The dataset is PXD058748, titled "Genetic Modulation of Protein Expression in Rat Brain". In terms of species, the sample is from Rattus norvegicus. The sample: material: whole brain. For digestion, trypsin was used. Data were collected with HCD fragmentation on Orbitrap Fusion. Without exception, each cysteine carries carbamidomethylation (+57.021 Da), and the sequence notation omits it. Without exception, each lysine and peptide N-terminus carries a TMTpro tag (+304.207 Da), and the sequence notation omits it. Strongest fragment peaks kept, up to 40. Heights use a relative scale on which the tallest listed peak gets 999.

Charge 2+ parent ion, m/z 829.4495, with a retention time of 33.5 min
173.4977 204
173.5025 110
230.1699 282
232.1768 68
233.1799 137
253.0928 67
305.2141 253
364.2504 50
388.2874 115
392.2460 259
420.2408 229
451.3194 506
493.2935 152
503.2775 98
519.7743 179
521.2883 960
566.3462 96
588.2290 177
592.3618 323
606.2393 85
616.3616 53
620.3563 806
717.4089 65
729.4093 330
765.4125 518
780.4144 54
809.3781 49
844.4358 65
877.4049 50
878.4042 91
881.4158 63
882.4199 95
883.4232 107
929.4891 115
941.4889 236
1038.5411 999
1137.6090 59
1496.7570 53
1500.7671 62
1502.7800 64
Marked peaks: 1038.5411 is y6; 521.2883 is b2; 620.3563 is b3; 451.3194 is y1; 729.4093 is y3; 592.3618 is a3; 392.2460 is b1; 305.2141 is cleaved tag; 941.4889 is y5; 519.7743 is y6++; 588.2290 is internal-PPDYD; 493.2935 is a2; 929.4891 is b6; 503.2775 is b2-H2O; 566.3462 is y2; 844.4358 is y4; 717.4089 is b4; 1137.6090 is y7; 364.2504 is a1
Rank 1: SEVPPDYDK
Assignment confidence: very strong
PTMs: only the fixed ones; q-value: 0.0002